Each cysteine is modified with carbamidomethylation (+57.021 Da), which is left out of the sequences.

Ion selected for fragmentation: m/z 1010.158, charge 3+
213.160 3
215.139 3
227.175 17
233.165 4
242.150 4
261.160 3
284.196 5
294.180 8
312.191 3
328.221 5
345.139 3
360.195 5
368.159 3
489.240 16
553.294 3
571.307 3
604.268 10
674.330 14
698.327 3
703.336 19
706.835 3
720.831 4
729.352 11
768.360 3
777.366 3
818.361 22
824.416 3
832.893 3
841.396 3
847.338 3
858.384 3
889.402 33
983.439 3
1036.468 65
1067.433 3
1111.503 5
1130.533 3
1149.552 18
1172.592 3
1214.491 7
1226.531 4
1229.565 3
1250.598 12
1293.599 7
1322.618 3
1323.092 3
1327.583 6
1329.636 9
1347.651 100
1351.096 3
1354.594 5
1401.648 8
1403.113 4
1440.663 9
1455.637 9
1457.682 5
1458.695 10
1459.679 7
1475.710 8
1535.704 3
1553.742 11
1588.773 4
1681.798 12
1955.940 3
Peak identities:
360.195 y3 +NAR
489.240 y4 +E
604.268 y5 +D
703.336 y6 +V
818.361 y7 +D
889.402 y8 +A
1036.468 y9 +F
1149.552 y10 +I
1250.598 y11 +T
1347.651 y12 +P
674.330 y12(2+)
1475.710 y13 +Q
1588.773 y14 +I
1955.940 y17 +GYF
1229.565 y22(2+)
1322.618 y24(2+) +GE
1401.648 y26(2+) +TG
227.175 b2 +LL
328.221 b3 +T
571.307 b6 +GGE
858.384 b9 +GDD
1130.533 b12 +SKG
1293.599 b13 +Y
1440.663 b14 +F
720.831 b14(2+)
1553.742 b15 +I
777.366 b15(2+)
1681.798 b16 +Q
841.396 b16(2+)
1329.636 y12-18
1457.682 y13-18
1458.695 y13-17
729.352 y13-18(2+)
553.294 b6-18
768.360 b15-18(2+)
832.893 b16-17(2+)
215.139 int. LT
233.165 int. FI-28
242.150 int. IQ
261.160 int. FI
294.180 int. PTI-18
312.191 int. PTI
345.139 int. TGGE
368.159 int. GYF
Putative IDs:
1. LLTGGEGDDSKGYFIQPTIFADVDENAR - almost certain, 99%
PTMs: none
Monoisotopic mass: 3027.4462 Da
Bond coverage: 20 of 27
Order taken from the database: G5-E6, G7-D9, S10-K11, N26-R28

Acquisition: The sample was obtained from Bacillus atrophaeus ATCC 9372. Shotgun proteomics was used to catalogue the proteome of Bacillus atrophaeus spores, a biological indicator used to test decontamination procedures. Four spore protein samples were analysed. Sample conditions: strain: ATCC 9372; material: spores; extract: SDS-PAGE single band, trypsin digest. The protein sample was treated with trypsin for digestion. Acquired on Q Exactive HF.